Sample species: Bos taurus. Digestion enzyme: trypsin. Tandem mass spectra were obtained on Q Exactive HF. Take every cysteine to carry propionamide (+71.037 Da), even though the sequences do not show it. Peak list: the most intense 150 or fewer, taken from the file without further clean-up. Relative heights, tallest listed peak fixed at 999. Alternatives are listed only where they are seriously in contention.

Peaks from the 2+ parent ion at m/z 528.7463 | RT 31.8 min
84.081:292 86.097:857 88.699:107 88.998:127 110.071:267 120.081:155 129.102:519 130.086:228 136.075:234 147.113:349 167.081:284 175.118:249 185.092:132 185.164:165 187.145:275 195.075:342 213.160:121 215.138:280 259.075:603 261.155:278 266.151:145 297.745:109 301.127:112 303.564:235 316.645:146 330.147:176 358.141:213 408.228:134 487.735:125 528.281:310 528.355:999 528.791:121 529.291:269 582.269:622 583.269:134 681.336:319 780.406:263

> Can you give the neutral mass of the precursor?
1055.478 Da, from (m/z − 1.00728) × 2.

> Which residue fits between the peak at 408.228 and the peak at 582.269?
Measured gap 174.041 versus residue mass 174.046: a match to cysteine (C) with propionamide.

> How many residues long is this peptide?
A total of 8 residues.

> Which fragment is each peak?
imm. K-NH3 (84.08), imm. F (120.08), y1-H2O (129.10), y1-NH3 (130.09), y1 (147.11), b2-H2O (259.08), y2 (261.16), b3-H2O (358.14), y3 (408.23), y4 (582.27), y4 iso1 (583.27), y5 (681.34), y6 (780.41)

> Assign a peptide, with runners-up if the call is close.
EM(ox)VVCFNK
Confidence: very high
Alternatives: none

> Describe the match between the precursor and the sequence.
+0.1 ppm, based on a calculated m/z of 528.7463.

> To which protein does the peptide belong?
Delta(3,5)-Delta(2,4)-dienoyl-CoA isomerase, mitochondrial (ECH1, A0A3Q1LZE5), residues 152 to 159.

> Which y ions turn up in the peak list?
y1, y2, y3, y4, y5 and y6.

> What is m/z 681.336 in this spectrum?
m/z 681.336, ion y5, the last 5 residues (VCFNK), charge 1+.